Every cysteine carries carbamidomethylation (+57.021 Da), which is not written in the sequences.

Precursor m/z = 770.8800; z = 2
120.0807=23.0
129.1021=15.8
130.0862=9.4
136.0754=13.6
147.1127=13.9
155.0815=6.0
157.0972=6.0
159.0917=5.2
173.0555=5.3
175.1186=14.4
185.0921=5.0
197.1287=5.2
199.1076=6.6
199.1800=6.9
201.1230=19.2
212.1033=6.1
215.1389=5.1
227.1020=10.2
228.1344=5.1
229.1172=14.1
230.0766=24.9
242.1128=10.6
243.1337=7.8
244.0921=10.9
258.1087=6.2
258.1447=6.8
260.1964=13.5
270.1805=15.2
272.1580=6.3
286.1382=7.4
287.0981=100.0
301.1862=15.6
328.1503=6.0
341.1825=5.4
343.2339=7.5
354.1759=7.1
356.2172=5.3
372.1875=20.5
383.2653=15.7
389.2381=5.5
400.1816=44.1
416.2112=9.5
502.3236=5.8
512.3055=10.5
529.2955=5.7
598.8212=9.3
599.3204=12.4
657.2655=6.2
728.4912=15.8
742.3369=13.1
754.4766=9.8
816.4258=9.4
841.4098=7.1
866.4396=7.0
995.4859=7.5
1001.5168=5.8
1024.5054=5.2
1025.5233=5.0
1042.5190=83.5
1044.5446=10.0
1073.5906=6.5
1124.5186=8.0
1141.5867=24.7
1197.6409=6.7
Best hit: (carb)-ADGIVPETWIDGPK (99%)
Formula: C69H105N17O23
Share of listed intensity explained: 60%
Backbone bonds with an ion: 9 of 13
From protein: Large ribosomal subunit protein uL24m (MRPL24, Q96A35)
Protein's organism: Homo sapiens
Neutral mass: 1539.745 Da
Peak assignments: y1 +K 147.11, y3 +GP 301.19, y4 +D 416.21, y5 +I 529.30, y7 +TW 816.43, y9 +PE 1042.52, y10 +V 1141.59, b2 +(carb)-AD 230.08, b3 +G 287.10, b4 +I 400.18, y1-H2O 129.10, y1-NH3 130.09, y9-H2O 1024.51, a4 372.19, internal-GP 155.08, internal-DG 173.06, internal-VP 197.13, internal-PE-CO 199.11, internal-ID-CO 201.12, internal-PE 227.10, internal-ID 229.12, internal-GIV 270.18, internal-DGI 286.14, internal-PET 328.15, internal-PETWID 742.34, W immonium 159.09

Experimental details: Organism(s): Homo sapiens. Conditions of this sample: run type: fraction series; strain: HEK293; material: cells; dose: 250 µg peptide; fraction: 01. Cleaved with trypsin. For these spectra the fragmentation method was HCD.